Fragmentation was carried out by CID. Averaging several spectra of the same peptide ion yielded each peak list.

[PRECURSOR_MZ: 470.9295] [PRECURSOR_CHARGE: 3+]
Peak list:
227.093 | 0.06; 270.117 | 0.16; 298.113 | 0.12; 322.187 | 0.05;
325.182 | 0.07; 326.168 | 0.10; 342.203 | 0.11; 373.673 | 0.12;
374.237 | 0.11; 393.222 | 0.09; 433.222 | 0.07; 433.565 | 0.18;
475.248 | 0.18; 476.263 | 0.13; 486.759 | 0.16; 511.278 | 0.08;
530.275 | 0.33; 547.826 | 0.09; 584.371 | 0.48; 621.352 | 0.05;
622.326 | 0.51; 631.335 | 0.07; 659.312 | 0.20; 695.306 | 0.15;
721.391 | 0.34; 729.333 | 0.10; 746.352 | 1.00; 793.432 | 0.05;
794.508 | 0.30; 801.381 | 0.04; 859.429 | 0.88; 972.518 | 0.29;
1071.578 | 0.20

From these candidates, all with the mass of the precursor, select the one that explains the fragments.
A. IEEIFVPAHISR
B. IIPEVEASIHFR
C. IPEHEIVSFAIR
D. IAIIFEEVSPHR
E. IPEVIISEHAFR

The peptide is IPEVIISEHAFR (E).

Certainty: 0.99
Annotated peaks: 322.19 y2; 326.17 int(PEV); 342.20 int(EVI); 373.67 y6(2+); 393.22 y3; 433.22 y11(3+); 486.76 y8(2+); 530.28 y4; 659.31 y5; 729.33 y6-NH3; 746.35 y6; 859.43 y7; 972.52 y8; 1071.58 y9